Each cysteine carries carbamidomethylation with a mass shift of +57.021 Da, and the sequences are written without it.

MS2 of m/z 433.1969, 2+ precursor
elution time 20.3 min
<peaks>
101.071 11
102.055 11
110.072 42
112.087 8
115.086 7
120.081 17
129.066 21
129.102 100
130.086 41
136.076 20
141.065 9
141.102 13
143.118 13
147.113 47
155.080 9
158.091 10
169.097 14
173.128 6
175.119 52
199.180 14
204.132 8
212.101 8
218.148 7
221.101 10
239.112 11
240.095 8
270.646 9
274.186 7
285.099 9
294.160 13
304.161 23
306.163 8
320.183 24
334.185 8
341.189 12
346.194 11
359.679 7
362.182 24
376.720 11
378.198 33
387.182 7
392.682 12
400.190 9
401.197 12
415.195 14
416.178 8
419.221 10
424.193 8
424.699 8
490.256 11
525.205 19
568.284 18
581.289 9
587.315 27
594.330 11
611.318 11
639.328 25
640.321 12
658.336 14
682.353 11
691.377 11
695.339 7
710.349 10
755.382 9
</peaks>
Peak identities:
y1	147.113
y2	218.148
y5	581.289
y6^2	359.679
b2	285.099
y1-18	129.102
y1-17	130.086
b2-64	221.101
parent-64^2	401.197
parent-18^2	424.193
Imm-E	102.055
Imm-H	110.072
Imm-F	120.081
Call: M[Oxidation]HEFSAK, highly likely, 95%
Modifications: oxidation on M1 | Molecular formula: C37H56N10O12S | Bonds covered: 4 of 6 | Precursor neutral mass: 864.379 Da | Order not fixed by the main ion series: E3-S5

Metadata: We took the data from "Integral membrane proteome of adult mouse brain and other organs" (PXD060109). Organism: Mus musculus. Recorded for this sample: genotype: wild type; material: lung; extract: integral membrane fraction (carbonate-extracted); time: adult. Digestion was done with trypsin.